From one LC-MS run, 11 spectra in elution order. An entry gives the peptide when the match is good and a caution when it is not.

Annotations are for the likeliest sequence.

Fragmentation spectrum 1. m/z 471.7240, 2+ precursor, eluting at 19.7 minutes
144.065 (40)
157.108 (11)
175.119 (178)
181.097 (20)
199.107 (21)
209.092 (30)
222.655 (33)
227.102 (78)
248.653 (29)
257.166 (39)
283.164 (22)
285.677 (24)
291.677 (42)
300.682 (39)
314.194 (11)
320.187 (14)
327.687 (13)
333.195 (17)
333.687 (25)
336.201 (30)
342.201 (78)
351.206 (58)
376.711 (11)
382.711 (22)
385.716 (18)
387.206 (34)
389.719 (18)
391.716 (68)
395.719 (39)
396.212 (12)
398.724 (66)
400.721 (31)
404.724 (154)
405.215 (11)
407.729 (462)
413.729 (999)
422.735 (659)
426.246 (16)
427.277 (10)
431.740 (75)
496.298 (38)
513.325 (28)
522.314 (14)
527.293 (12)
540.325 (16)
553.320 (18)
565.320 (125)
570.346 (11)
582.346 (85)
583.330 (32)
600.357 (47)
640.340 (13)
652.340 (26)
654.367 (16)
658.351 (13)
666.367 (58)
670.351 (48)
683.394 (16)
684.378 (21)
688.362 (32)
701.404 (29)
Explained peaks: 175.119 [y1 +R], 144.065 [b1 +[Acetyl]-T], 157.108 [y1-H2O], 314.194 [y2-NH3], 427.277 [y3-NH3], 513.325 [y4-H3PO4], 257.166 [y4-H3PO4++], 600.357 [y5-H3PO4], 300.682 [y5-H3PO4++], 701.404 [y6-H3PO4], 351.206 [y6-H3PO4++], 227.102 [b2-H2O], 670.351 [b6-H3PO4], 422.735 [prec-H3PO4++]
Ranking: {"[Acetyl]-TTSS[Phospho]IRR": 0.95}
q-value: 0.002 | Taxon: Homo sapiens | Residues the ladder does not order: T2-R6

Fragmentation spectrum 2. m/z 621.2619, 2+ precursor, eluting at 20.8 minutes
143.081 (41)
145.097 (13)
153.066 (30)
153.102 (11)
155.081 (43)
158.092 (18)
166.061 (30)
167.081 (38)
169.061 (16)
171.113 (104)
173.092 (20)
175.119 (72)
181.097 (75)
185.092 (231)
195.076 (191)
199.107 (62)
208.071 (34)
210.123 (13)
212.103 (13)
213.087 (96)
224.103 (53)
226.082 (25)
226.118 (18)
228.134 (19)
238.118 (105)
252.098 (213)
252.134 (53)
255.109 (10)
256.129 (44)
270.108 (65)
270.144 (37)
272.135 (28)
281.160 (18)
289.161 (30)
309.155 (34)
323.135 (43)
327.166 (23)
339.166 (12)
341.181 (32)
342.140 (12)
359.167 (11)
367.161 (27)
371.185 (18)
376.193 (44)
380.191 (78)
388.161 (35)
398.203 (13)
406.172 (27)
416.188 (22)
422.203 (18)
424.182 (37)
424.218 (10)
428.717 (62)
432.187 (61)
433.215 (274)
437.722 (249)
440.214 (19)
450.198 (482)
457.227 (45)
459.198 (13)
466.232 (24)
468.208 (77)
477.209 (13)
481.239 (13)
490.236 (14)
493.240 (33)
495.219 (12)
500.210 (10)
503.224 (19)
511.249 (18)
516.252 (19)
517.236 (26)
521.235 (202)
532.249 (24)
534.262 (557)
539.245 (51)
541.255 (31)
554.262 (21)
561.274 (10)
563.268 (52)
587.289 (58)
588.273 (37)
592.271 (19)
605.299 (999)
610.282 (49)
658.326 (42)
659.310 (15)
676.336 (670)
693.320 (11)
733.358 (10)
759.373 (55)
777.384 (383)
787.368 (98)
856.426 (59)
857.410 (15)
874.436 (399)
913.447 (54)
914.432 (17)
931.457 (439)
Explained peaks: 175.119 [y1 +R], 289.161 [y2 +N], 376.193 [y3 +S], 433.215 [y4 +G], 534.262 [y5 +T], 605.299 [y6 +A], 676.336 [y7 +A], 777.384 [y8 +T], 874.436 [y9 +P], 437.722 [y9++], 931.457 [y10 +G], 466.232 [y10++], 158.092 [y1-NH3], 272.135 [y2-NH3], 359.167 [y3-NH3], 416.188 [y4-NH3], 516.252 [y5-H2O], 517.236 [y5-NH3], 587.289 [y6-H2O], 588.273 [y6-NH3], 658.326 [y7-H2O], 659.310 [y7-NH3], 759.373 [y8-H2O], 380.191 [y8-H2O++], 856.426 [y9-H2O], 857.410 [y9-NH3], 428.717 [y9-H2O++], 913.447 [y10-H2O], 914.432 [y10-NH3], 457.227 [y10-H2O++], 213.087 [b2-H3PO4], 270.108 [b3-H3PO4], 367.161 [b4-H3PO4], 468.208 [b5-H3PO4], 539.245 [b6-H3PO4], 610.282 [b7-H3PO4], 143.081 [internal-AA], 145.097 [internal-TA-CO], 155.081 [internal-GP], 171.113 [internal-PT-CO], 173.092 [internal-TA], 181.097 [internal-PT-H2O], 199.107 [internal-PT], 238.118 [internal-GPT-H2O], 252.134 [internal-PTA-H2O], 256.129 [internal-GPT], 270.144 [internal-PTA], 327.166 [internal-GPTA], 341.181 [internal-PTAA]
Ranking: {"[Acetyl]-ST[Phospho]GPTAATGSNR": 0.55, "[Acetyl]-S[Phospho]TGPTAATGSNR": 0.40}
Same sequence; the site is what is uncertain.
Taxon: Homo sapiens

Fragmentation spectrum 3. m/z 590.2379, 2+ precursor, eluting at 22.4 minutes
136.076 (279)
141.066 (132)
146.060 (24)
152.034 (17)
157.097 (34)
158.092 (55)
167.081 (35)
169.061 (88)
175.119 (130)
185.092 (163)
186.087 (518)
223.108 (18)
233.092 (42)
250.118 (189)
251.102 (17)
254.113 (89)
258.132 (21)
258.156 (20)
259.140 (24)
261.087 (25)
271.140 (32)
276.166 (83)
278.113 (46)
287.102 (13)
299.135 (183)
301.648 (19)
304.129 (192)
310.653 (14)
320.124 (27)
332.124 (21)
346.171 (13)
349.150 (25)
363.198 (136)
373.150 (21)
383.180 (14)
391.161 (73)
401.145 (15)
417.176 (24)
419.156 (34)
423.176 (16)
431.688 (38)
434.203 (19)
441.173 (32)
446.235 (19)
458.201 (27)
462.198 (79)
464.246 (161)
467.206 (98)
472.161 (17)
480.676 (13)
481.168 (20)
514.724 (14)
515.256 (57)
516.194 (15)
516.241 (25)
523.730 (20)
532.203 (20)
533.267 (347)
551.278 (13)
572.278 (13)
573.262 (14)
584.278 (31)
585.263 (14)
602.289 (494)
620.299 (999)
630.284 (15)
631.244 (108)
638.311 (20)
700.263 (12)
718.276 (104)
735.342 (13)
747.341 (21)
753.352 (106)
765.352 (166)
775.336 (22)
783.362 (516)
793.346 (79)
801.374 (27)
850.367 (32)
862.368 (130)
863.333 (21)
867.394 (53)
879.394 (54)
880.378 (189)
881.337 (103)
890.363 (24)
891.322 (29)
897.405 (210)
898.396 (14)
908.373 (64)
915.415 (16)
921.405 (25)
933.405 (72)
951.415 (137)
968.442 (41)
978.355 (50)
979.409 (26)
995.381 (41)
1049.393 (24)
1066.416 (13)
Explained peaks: 175.119 [y1 +R], 276.166 [y2 +T], 363.198 [y3 +S], 464.246 [y4 +T], 631.244 [y5 +S[Phospho]], 718.276 [y6 +S], 881.337 [y7 +Y], 441.173 [y7++], 995.381 [y8 +N], 1066.416 [y9 +A], 185.092 [b2 +[Acetyl]-AA], 299.135 [b3 +N], 462.198 [b4 +Y], 158.092 [y1-NH3], 258.156 [y2-H2O], 259.140 [y2-NH3], 346.171 [y3-NH3], 446.235 [y4-H2O], 533.267 [y5-H3PO4], 620.299 [y6-H3PO4], 700.263 [y6-H2O], 310.653 [y6-H3PO4++], 783.362 [y7-H3PO4], 863.333 [y7-H2O], 897.405 [y8-H3PO4], 978.355 [y8-NH3], 968.442 [y9-H3PO4], 1049.393 [y9-NH3], 167.081 [b2-H2O], 532.203 [b5-NH3], 157.097 [a2], 271.140 [a3], 434.203 [a4], 186.087 [internal-AN], 223.108 [internal-YS-CO], 233.092 [internal-YS-H2O], 250.118 [internal-NY-CO], 251.102 [internal-YS], 278.113 [internal-NY], 349.150 [internal-ANY], 136.076 [imm Y]
Ranking: {"[Acetyl]-AANYSS[Phospho]TSTR": 0.95}
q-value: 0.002 | Taxon: Homo sapiens | Residues the ladder does not order: none

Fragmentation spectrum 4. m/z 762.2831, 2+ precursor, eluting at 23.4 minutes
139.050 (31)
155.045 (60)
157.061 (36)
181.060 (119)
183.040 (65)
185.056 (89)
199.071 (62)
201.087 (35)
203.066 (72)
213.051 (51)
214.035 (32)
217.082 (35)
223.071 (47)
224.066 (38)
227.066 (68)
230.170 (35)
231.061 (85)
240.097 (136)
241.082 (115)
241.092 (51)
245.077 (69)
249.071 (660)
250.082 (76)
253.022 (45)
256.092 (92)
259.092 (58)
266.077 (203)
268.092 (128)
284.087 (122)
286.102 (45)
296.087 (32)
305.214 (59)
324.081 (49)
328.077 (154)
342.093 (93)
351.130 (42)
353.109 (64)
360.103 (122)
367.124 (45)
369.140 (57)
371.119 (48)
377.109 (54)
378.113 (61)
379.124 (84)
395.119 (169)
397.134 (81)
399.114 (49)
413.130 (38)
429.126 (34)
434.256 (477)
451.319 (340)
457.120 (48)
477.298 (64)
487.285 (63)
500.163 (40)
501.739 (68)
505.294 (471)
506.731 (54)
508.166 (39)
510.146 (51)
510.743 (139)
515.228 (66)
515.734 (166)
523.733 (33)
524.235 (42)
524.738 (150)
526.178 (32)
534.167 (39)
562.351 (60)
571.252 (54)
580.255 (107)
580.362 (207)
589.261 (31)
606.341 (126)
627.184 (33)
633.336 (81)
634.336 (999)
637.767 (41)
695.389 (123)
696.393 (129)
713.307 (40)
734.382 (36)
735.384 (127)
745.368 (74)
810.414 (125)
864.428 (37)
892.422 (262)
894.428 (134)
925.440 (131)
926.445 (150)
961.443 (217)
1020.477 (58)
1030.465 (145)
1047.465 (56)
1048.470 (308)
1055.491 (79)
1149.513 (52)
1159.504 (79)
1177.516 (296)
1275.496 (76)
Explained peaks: 249.071 [y2 +DD], 378.113 [y3 +E], 434.256 [b1 +[TMTpro]-E], 505.294 [b2 +A], 634.336 [b3 +E], 892.422 [b5 +EE], 1275.496 [b8 +S[Phospho]SE], 231.061 [y2-H2O], 360.103 [y3-H2O], 534.167 [y5-H3PO4], 487.285 [b2-H2O], 745.368 [b4-H2O], 961.443 [b6-H3PO4], 1048.470 [b7-H3PO4], 1177.516 [b8-H3PO4], 477.298 [a2], 606.341 [a3], 864.428 [a5], 199.071 [internal-SE-H2O], 201.087 [internal-AE], 217.082 [internal-SE], 227.066 [internal-ED-H2O], 241.082 [internal-EE-H2O], 245.077 [internal-ED], 259.092 [internal-EE], 305.214 [tag ion]
Ranking: {"[TMTpro]-EAEEES[Phospho]SEDD": 0.85, "[TMTpro]-EAEEESS[Phospho]EDD": 0.10}
Same sequence; the site is what is uncertain.
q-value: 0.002 | Taxon: Homo sapiens | Residues the ladder does not order: S6-S7

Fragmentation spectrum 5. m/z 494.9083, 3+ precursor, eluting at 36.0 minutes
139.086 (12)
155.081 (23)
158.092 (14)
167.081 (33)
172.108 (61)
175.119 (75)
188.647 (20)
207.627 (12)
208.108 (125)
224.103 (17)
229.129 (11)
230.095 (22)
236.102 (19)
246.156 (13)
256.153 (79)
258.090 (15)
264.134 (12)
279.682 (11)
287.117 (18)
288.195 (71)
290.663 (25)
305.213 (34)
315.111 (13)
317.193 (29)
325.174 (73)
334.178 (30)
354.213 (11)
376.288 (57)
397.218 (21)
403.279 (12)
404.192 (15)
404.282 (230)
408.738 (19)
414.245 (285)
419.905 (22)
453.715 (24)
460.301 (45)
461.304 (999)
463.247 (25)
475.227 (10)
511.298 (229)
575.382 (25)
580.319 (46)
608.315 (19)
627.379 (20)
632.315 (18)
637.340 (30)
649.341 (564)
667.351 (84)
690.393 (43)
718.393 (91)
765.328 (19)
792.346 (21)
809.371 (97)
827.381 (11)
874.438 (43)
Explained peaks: 175.119 [y1 +R], 246.156 [y2 +A], 317.193 [y3 +A], 414.245 [y4 +P], 207.627 [y4++], 511.298 [y5 +P], 256.153 [y5++], 765.328 [y7 +SS[Phospho]], 404.282 [b1 +[TMTpro]-V], 461.304 [b2 +G], 718.393 [b4 +PC[Carbamidomethyl]], 158.092 [y1-NH3], 229.129 [y2-NH3], 397.218 [y4-NH3], 580.319 [y6-H3PO4], 290.663 [y6-H3PO4++], 667.351 [y7-H3PO4], 334.178 [y7-H3PO4++], 827.381 [y8-H3PO4], 874.438 [b6-H3PO4], 376.288 [a1], 690.393 [a4], 155.081 [internal-GP], 230.095 [internal-PC[Carbamidomethyl]-CO], 258.090 [internal-PC[Carbamidomethyl]], 315.111 [internal-GPC[Carbamidomethyl]], 305.213 [tag ion]
Ranking: {"[TMTpro]-VGPC[Carbamidomethyl]SS[Phospho]PPAAR": 0.98}
Taxon: Homo sapiens | Residues the ladder does not order: P3-C4, S5-S6

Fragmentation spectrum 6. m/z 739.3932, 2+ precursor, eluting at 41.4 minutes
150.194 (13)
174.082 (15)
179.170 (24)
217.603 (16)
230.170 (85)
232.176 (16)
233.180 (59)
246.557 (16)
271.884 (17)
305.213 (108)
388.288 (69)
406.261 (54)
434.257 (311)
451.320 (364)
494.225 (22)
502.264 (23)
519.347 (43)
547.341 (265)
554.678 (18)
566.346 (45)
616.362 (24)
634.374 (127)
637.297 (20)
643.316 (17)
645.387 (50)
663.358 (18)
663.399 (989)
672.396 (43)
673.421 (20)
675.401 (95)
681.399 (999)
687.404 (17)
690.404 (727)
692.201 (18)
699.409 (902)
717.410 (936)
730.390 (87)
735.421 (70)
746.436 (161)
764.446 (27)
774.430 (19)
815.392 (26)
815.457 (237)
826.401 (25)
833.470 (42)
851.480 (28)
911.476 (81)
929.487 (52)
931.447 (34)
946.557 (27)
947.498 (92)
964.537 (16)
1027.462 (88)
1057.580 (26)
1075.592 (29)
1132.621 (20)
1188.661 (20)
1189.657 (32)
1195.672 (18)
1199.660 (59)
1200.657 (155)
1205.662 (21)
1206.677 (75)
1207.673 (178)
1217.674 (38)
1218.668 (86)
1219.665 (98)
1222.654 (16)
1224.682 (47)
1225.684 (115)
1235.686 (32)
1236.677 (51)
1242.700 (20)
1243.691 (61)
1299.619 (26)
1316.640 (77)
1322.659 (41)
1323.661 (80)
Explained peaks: 451.320 [y1 +K[TMTpro]], 566.346 [y2 +D], 663.399 [y3 +P], 931.447 [y5 +ST[Phospho]], 434.257 [b1 +[TMTpro]-E], 547.341 [b2 +L], 634.374 [b3 +S], 815.392 [b4 +T[Phospho]], 1027.462 [b6 +PD], 645.387 [y3-H2O], 746.436 [y4-H3PO4], 826.401 [y4-H2O], 833.470 [y5-H3PO4], 946.557 [y6-H3PO4], 616.362 [b3-H2O], 717.410 [b4-H3PO4], 929.487 [b6-H3PO4], 406.261 [a1], 519.347 [a2], 690.404 [prec-H3PO4++], 730.390 [prec-H2O++], 305.213 [tag ion]
Ranking: {"[TMTpro]-ELST[Phospho]PDK[TMTpro]": 0.99}
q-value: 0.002 | Taxon: Homo sapiens | Residues the ladder does not order: none

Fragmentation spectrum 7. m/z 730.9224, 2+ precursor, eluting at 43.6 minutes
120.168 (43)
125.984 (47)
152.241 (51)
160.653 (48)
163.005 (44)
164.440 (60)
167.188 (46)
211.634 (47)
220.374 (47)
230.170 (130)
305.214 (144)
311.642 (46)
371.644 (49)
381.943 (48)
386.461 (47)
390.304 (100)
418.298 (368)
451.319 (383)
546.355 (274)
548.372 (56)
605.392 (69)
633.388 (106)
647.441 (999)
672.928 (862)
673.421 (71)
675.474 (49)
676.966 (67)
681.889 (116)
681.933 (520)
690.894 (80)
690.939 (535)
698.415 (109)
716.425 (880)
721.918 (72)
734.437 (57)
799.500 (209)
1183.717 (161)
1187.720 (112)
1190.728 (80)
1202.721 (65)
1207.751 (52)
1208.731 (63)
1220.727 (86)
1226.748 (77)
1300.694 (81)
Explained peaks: 451.319 [y1 +K[TMTpro]], 647.441 [y3 +PV], 418.298 [b1 +[TMTpro]-I], 546.355 [b2 +Q], 633.388 [b3 +S], 716.425 [b4-H3PO4], 390.304 [a1], 605.392 [a3], 681.933 [prec-H3PO4++], 721.918 [prec-H2O++], 305.214 [tag ion]
Ranking: {"[TMTpro]-IQST[Phospho]PVK[TMTpro]": 0.90}
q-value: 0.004 | Taxon: Homo sapiens | Residues the ladder does not order: P5-V6

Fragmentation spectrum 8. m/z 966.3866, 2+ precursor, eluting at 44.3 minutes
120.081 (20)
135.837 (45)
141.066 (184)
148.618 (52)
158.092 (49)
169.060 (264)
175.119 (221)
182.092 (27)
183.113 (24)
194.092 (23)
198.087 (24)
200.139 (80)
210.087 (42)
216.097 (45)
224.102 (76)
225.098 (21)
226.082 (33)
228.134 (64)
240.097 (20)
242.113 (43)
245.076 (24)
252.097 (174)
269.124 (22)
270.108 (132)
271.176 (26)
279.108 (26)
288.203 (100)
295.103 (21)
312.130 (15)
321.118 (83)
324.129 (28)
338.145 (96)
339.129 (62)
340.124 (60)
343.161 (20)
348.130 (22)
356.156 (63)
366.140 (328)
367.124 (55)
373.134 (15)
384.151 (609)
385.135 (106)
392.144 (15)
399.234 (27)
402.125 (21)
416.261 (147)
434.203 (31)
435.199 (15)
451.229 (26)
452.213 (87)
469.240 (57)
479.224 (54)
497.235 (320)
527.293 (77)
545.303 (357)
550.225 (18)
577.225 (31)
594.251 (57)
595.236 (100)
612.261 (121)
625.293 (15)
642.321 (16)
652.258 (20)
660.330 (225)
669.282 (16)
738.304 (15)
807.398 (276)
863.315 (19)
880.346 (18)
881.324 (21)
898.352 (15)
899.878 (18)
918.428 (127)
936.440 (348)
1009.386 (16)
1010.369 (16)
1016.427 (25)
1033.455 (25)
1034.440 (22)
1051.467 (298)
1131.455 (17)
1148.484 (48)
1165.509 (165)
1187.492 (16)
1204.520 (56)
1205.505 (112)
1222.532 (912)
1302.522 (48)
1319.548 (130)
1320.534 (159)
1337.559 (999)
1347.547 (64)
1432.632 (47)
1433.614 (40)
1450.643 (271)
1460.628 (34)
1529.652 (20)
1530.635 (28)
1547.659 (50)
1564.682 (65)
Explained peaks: 175.119 [y1 +R], 288.203 [y2 +L], 416.261 [y3 +Q], 545.303 [y4 +E], 660.330 [y5 +D], 807.398 [y6 +F], 936.440 [y7 +E], 1051.467 [y8 +D], 1165.509 [y9 +N], 1222.532 [y10 +G], 1337.559 [y11 +D], 669.282 [y11++], 1450.643 [y12 +L], 1564.682 [y13 +N], 158.092 [y1-NH3], 271.176 [y2-NH3], 399.234 [y3-NH3], 527.293 [y4-H2O], 642.321 [y5-H2O], 918.428 [y7-H2O], 1033.455 [y8-H2O], 1034.440 [y8-NH3], 1148.484 [y9-NH3], 1204.520 [y10-H2O], 1205.505 [y10-NH3], 1319.548 [y11-H2O], 1320.534 [y11-NH3], 1432.632 [y12-H2O], 1433.614 [y12-NH3], 1547.659 [y13-NH3], 169.060 [b2-H2O], 270.108 [b3-H3PO4], 384.151 [b4-H3PO4], 497.235 [b5-H3PO4], 612.261 [b6-H3PO4], 898.352 [b9-H3PO4], 200.139 [internal-NL-CO], 228.134 [internal-NL], 245.076 [internal-DE], 343.161 [internal-NLD], 373.134 [internal-DEQ], 392.144 [internal-DEF], 402.125 [internal-DGND], 120.081 [imm F]
Ranking: {"[Acetyl]-SGT[Phospho]NLDGNDEFDEQLR": 0.70, "[Acetyl]-S[Phospho]GTNLDGNDEFDEQLR": 0.30}
Same sequence; the site is what is uncertain.
Taxon: Homo sapiens

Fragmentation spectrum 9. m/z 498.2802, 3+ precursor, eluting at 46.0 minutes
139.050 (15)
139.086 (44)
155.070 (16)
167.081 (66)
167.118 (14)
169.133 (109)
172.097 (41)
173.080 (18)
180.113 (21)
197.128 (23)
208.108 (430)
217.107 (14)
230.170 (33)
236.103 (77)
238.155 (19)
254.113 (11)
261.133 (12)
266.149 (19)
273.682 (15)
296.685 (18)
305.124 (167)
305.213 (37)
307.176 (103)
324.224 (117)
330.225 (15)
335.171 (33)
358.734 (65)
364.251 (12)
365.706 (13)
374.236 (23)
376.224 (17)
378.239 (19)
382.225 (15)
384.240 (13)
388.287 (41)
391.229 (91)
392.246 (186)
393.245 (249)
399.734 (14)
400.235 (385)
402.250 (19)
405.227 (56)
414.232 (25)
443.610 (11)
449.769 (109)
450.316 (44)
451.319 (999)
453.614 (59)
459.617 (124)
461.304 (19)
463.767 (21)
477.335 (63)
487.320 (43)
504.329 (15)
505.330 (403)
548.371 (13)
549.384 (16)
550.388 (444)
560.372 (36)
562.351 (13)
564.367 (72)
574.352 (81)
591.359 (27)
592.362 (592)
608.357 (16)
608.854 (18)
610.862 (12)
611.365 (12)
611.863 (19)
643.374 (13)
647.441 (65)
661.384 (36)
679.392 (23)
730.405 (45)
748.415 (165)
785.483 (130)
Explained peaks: 451.319 [y1 +K[TMTpro]], 550.388 [y2 +V], 647.441 [y3 +P], 324.224 [y3++], 392.246 [b1 +[TMTpro]-S], 505.330 [b2 +L], 592.362 [b3 +S], 679.392 [b4 +S], 358.734 [y4-H3PO4++], 402.250 [y5-H3PO4++], 487.320 [b2-H2O], 574.352 [b3-H2O], 661.384 [b4-H2O], 748.415 [b5-H3PO4], 364.251 [a1], 477.335 [a2], 564.367 [a3], 169.133 [internal-PV-CO], 197.128 [internal-PV], 305.213 [tag ion]
Ranking: {"[TMTpro]-SLSSS[Phospho]PVK[TMTpro]": 0.99}
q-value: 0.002 | Taxon: Homo sapiens | Residues the ladder does not order: none

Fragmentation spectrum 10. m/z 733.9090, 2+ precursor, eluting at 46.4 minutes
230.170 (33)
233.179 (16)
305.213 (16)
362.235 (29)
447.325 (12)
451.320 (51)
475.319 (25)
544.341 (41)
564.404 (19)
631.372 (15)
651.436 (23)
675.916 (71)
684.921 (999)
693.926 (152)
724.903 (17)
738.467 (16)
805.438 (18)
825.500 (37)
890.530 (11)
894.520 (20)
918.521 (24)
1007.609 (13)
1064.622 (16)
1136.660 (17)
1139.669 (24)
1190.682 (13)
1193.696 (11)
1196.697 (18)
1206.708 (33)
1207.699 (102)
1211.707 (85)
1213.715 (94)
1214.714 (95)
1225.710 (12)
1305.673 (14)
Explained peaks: 451.320 [y1 +K[TMTpro]], 564.404 [y2 +L], 651.436 [y3 +S], 738.467 [y4 +S], 825.500 [y5 +S], 362.235 [b1 +[TMTpro]-G], 475.319 [b2 +I], 894.520 [y6-H3PO4], 1007.609 [y7-H3PO4], 544.341 [b3-H3PO4], 631.372 [b4-H3PO4], 805.438 [b6-H3PO4], 918.521 [b7-H3PO4], 447.325 [a2], 684.921 [prec-H3PO4++], 724.903 [prec-H2O++], 305.213 [tag ion]
Ranking: {"[TMTpro]-GIS[Phospho]SSSLK[TMTpro]": 0.99}
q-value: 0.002 | Taxon: Homo sapiens | Residues the ladder does not order: none

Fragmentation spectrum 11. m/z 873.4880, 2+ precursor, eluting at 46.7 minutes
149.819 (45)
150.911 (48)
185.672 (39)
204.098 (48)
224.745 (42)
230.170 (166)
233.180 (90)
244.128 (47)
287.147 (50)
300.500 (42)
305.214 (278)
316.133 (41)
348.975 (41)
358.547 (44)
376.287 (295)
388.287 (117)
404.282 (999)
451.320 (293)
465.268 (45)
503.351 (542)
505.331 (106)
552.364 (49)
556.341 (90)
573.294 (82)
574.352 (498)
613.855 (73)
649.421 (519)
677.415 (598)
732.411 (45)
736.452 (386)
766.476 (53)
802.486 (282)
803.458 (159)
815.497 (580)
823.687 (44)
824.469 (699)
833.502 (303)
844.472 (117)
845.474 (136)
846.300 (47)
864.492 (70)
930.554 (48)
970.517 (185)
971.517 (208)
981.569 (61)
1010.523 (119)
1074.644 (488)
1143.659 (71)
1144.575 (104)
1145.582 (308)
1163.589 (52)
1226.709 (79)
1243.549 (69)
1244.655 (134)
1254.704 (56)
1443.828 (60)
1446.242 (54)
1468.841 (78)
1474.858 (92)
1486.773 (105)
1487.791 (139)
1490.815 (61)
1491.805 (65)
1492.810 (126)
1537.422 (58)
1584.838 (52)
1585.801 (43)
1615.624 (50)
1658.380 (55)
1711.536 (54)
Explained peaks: 451.320 [y1 +K[TMTpro]], 552.364 [y2 +T], 649.421 [y3 +P], 736.452 [y4 +S], 1074.644 [y7 +PLQ], 404.282 [b1 +[TMTpro]-V], 505.331 [b2 +T], 1010.523 [b6], 1143.659 [y8-H3PO4], 574.352 [b3-H3PO4], 376.287 [a1], 305.214 [tag ion]
Ranking: {"[TMTpro]-VTS[Phospho]PLQSPTK[TMTpro]": 0.99}
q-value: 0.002 | Taxon: Homo sapiens | Residues the ladder does not order: P4-Q6

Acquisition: The biological material was derived from Homo sapiens. Experimental condition: run type: fraction series; extract: Fe-NTA phosphopeptide enrichment; fraction: 15. The proteins had been digested by trypsin. Fragmentation by HCD; spectra measured on Orbitrap Ascend.